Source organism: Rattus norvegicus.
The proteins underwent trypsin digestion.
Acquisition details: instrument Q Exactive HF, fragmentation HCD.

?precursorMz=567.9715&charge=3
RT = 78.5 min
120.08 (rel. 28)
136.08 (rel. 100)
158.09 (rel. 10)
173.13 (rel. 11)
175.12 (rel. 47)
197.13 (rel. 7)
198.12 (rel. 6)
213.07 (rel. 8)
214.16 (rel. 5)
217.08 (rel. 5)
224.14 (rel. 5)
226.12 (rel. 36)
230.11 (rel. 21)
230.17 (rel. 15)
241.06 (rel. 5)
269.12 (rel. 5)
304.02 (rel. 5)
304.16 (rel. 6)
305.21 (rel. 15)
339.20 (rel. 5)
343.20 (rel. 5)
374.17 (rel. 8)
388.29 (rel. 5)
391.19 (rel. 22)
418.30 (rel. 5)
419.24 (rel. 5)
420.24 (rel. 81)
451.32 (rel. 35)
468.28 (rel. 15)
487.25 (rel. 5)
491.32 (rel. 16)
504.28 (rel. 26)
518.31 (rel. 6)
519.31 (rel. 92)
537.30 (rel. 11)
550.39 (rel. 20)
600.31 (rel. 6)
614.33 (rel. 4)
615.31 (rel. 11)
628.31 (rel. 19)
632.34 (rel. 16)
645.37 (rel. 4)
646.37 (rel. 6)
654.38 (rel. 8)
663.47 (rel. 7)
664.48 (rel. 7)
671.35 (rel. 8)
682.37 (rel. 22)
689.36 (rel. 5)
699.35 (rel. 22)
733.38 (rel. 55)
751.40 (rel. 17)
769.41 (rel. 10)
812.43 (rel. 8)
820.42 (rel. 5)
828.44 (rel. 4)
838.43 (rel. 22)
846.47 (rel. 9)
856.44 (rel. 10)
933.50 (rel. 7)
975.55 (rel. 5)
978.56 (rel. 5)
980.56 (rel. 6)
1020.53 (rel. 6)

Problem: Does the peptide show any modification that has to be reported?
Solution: Yes, the peptide is modified: a TMTpro tag on the N-terminus.

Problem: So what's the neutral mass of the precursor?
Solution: The neutral mass is 1700.893 Da, from (m/z − 1.00728) × 3.

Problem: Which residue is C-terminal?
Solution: Residue: arginine (R).

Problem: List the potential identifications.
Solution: (+304.21)-DVYSSITQLSER
Probability: 99%

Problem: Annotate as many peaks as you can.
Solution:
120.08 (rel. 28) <n/a>
136.08 (rel. 100) <immonium Y>
158.09 (rel. 10) <y1-NH3+>
173.13 (rel. 11) <n/a>
175.12 (rel. 47) <y1+>
197.13 (rel. 7) <n/a>
198.12 (rel. 6) <n/a>
213.07 (rel. 8) <n/a>
214.16 (rel. 5) <n/a>
217.08 (rel. 5) <int. SE>
224.14 (rel. 5) <n/a>
226.12 (rel. 36) <n/a>
230.11 (rel. 21) <int. TQ>
230.17 (rel. 15) <n/a>
241.06 (rel. 5) <n/a>
269.12 (rel. 5) <n/a>
304.02 (rel. 5) <n/a>
304.16 (rel. 6) <y2+>
305.21 (rel. 15) <intact tag>
339.20 (rel. 5) <n/a>
343.20 (rel. 5) <int. ITQ>
374.17 (rel. 8) <y3-NH3+>
388.29 (rel. 5) <n/a>
391.19 (rel. 22) <y3+>
418.30 (rel. 5) <n/a>
419.24 (rel. 5) <n/a>
420.24 (rel. 81) <b1+>
451.32 (rel. 35) <n/a>
468.28 (rel. 15) <n/a>
487.25 (rel. 5) <y4-NH3+>
491.32 (rel. 16) <a2+>
504.28 (rel. 26) <y4+>
518.31 (rel. 6) <n/a>
519.31 (rel. 92) <b2+>
537.30 (rel. 11) <n/a>
550.39 (rel. 20) <n/a>
600.31 (rel. 6) <n/a>
614.33 (rel. 4) <y5-H2O+>
615.31 (rel. 11) <y5-NH3+>
628.31 (rel. 19) <n/a>
632.34 (rel. 16) <y5+>
645.37 (rel. 4) <n/a>
646.37 (rel. 6) <n/a>
654.38 (rel. 8) <a3+>
663.47 (rel. 7) <n/a>
664.48 (rel. 7) <n/a>
671.35 (rel. 8) <n/a>
682.37 (rel. 22) <b3+>
689.36 (rel. 5) <n/a>
699.35 (rel. 22) <n/a>
733.38 (rel. 55) <y6+>
751.40 (rel. 17) <b4-H2O+>
769.41 (rel. 10) <b4+>
812.43 (rel. 8) <n/a>
820.42 (rel. 5) <n/a>
828.44 (rel. 4) <a5+>
838.43 (rel. 22) <b5-H2O+>
846.47 (rel. 9) <y7+>
856.44 (rel. 10) <b5+>
933.50 (rel. 7) <y8+>
975.55 (rel. 5) <n/a>
978.56 (rel. 5) <n/a>
980.56 (rel. 6) <n/a>
1020.53 (rel. 6) <y9+>

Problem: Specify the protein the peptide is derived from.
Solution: Cytochrome P450 2A1 (Cyp2a1, P11711), residues 52 to 63 (other genes whose proteins hold it: 1).

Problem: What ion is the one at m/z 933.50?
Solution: The ion y8+ accounts for m/z 933.50: the last 8 residues (SITQLSER), charge 1+.

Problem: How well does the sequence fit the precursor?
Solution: The m/z calculates to 567.9708, so the error is +1.2 ppm.

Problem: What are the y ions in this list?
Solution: y1, y2, y3, y4, y5, y6, y7, y8 and y9.